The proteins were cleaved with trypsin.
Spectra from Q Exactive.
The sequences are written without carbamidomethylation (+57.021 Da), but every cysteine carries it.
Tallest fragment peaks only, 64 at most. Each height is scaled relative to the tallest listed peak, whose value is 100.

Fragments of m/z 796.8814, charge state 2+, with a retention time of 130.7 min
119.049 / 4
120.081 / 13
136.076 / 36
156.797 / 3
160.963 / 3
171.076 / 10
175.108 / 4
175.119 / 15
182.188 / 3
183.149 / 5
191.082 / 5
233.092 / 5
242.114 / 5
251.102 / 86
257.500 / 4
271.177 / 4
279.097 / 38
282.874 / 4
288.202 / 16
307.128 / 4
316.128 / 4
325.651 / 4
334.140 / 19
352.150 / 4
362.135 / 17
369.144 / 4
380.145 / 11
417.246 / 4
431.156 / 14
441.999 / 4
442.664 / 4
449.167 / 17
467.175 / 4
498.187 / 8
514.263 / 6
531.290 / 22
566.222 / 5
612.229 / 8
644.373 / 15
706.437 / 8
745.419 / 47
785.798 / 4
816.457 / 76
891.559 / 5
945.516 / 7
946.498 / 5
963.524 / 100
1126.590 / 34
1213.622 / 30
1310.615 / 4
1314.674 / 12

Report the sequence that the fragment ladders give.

The precursor ion at m/z 796.8814 carries charge 2+, so its neutral mass is 1591.748 Da.

Start at 19.018 (water plus a proton) and follow the y series from the C-terminus:
y1 175.119: +156.101 = R
y2 288.202: +113.083 = L/I
y3 417.246: +129.044 = E
y4 531.290: +114.044 = N
y5 644.373: +113.083 = L/I
y6 745.419: +101.046 = T
y7 816.457: +71.038 = A
y8 963.524: +147.067 = F
y9 1126.590: +163.066 = Y
y10 1213.622: +87.032 = S
y11 1314.674: +101.052 = T
Mass difference, last y ion to MH+: 278.08 = a gap that could be D + Y, or M + M(+15.99)

The b ladder begins at 1.007 (a proton) and is read from the N-terminus:
b2 279.097: +278.090 = a gap that could be D + Y, or F + M, or M + M(+15.99)
b3 380.145: +101.048 = T
b4 467.175: +87.030 = S

Partial sequence: [278.090 Da]TSYFATLNELR. L = Leu or Ile.

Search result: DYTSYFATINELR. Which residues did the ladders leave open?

The gap of 278.090 is DY, calculated 278.090.
The whole peptide comes to 1591.752 Da, against 1591.748 measured.

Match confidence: high
Peak labels:
  120.081 imm(F)
  136.076 imm(Y)
  175.119 y1
  251.102 a2
  271.177 y2-NH3
  279.097 b2
  288.202 y2
  352.150 a3
  362.135 b3-H2O
  380.145 b3
  417.246 y3
  449.167 b4-H2O
  467.175 b4
  514.263 y4-NH3
  531.290 y4
  612.229 b5-H2O
  644.373 y5
  745.419 y6
  816.457 y7
  945.516 y8-H2O
  946.498 y8-NH3
  963.524 y8
  1126.590 y9
  1213.622 y10
  1314.674 y11